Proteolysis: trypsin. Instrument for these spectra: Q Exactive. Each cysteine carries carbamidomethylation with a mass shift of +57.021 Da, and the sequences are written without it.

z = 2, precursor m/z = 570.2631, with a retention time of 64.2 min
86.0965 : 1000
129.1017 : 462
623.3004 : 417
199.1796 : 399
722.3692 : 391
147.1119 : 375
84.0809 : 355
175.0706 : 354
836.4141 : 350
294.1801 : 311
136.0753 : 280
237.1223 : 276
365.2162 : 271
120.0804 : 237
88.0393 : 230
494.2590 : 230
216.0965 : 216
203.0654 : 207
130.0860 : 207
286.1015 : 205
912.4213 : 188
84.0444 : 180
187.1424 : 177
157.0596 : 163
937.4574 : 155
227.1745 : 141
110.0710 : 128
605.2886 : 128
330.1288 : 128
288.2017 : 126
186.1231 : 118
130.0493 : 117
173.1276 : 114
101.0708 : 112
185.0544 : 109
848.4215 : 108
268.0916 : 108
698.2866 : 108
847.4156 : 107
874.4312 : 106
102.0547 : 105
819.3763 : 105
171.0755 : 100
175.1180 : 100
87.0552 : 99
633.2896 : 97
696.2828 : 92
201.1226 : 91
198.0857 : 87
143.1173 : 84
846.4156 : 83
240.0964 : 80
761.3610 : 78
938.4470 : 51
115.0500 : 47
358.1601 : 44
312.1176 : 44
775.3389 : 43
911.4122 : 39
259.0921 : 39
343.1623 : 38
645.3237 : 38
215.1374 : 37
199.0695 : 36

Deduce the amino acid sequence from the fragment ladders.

With a charge of 2+, the precursor at m/z 570.2631 amounts to 1138.512 Da as a neutral molecule.

y-ion series, C-terminus onward, starting at 19.018 (water plus a proton):
y1 147.1119: +128.0941 = K
y2 294.1801: +147.0682 = F
y3 365.2162: +71.0361 = A
y4 494.2590: +129.0428 = E
y5 623.3004: +129.0414 = E
y6 722.3692: +99.0688 = V
y7 836.4141: +114.0449 = N
y8 937.4574: +101.0433 = T
Step from the last y ion to MH+: 202.06 = perhaps A + M, or D + S (order unknown)

Partial sequence: {202.06}TNVEEAFK.

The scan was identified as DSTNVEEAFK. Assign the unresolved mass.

202.06: DS, 202.059 by calculation
The whole peptide comes to 1138.514 Da, against 1138.512 measured.

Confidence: 0.99
Fragment annotation: imm. E-H2O 84.04; imm. K-NH3 84.08; imm. N 87.06; a1 88.04; imm. E 102.05; imm. F 120.08; y1-H2O 129.10; y1-NH3 130.09; y1 147.11; a2 175.07; b2-H2O 185.05; b2 203.07; b3-H2O 286.10; y2 294.18; int. EEA-H2O 312.12; int. EEA 330.13; int. NVE 343.16; int. VEE 358.16; y3 365.22; y4 494.26; y5-H2O 605.29; y5 623.30; y6 722.37; y7 836.41; y8 937.46